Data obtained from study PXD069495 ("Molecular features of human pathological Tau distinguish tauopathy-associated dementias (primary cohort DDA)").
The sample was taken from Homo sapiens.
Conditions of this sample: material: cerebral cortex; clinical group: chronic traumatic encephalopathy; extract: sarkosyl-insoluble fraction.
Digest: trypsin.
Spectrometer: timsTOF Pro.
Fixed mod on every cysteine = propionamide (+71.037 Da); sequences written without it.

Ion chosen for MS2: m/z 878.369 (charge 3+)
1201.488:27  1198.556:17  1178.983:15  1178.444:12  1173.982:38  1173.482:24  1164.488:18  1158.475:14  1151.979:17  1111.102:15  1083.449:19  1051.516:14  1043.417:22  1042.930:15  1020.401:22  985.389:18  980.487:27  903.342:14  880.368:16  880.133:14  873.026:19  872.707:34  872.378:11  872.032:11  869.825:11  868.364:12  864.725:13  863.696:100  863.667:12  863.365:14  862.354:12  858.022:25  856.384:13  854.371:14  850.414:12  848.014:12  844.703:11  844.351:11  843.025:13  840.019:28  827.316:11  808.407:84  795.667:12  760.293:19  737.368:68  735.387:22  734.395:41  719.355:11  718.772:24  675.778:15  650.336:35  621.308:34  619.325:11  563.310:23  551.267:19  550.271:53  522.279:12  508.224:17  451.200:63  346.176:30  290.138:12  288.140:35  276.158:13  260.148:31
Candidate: LCYVALDFEQEM[Oxidation]ATAASSSSLEK + an iron(III) ion in place of three protons (+52.911 Da) (site open)
Confidence: probable, 90%
Observed mass: 2632.085 Da
Fragment annotation:
- a(2), 260.148
- y(2), 276.158
- b(2), 288.140
- b(3), 451.200
- internal CYVA, 508.224
- a(4), 522.279
- b(4), 550.271
- y(5), 563.310
- b(5), 621.308
- y(6), 650.336
- y(7)-H2O, 719.355
- b(6), 734.395
- y(7), 737.368
- y(8), 808.407
- precursor-H2O+++, 872.378
- precursor-NH3+++, 872.707
- y(10), 980.487
- y(11), 1051.516
- y(20)-NH3++, 1083.449
- y(21)-H2O++, 1164.488
- y(21)++, 1173.482
- y(21)++ 13C, 1173.982
- b(9), 1178.444
- y(12), 1198.556